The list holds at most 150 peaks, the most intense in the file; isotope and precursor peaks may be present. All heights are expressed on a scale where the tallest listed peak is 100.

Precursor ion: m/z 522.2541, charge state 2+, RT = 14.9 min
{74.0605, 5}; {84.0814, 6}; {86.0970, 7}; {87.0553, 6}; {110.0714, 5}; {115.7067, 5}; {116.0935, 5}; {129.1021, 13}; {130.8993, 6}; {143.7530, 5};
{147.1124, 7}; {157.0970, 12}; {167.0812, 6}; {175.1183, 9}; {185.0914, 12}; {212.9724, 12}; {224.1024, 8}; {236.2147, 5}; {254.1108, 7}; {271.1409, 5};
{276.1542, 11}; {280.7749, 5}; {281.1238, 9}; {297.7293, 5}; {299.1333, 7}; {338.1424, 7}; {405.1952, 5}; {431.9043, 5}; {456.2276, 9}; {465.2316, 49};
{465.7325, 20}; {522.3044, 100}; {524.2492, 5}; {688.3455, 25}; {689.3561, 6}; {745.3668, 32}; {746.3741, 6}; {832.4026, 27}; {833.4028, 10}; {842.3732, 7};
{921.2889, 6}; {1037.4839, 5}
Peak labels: y9^2 = 465.2316; y7 = 745.3668; y8 = 832.4026; y6 = 688.3455; y9^2+i = 465.7325; y1-H2O = 129.1021; int. PS-CO = 157.0970; int. PS = 185.0914; y2 = 276.1542; y8+i = 833.4028; b4-H2O = 281.1238; y9-H2O^2 = 456.2276; y1 = 147.1124; b4 = 299.1333; b5-H2O = 338.1424; y7+i = 746.3741; int. PS-H2O = 167.0812; immonium K-NH3 = 84.0814; a2 = 87.0553; y3 = 405.1952; a4 = 271.1409
Peptide candidates: {"GGPSGPSVEEK": "99%"}
Elemental formula: C43H70N12O18; Theoretical neutral mass: 1042.4931 Da; Share of listed intensity explained: 56%; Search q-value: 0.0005; Protein: BRI3 binding protein (BRI3BP, F6QPX6); Position in protein: 232-242; Order not fixed by the main ion series: P6-V8

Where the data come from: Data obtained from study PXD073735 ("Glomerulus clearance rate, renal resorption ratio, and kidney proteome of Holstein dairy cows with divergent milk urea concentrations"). Material from Bos taurus was analysed. The sample: strain: German Holstein; material: kidney cortex and medulla; medium: total mixed ration, 15% crude protein. Protein digestion was performed with trypsin. Tandem mass spectra were obtained on Q Exactive HF.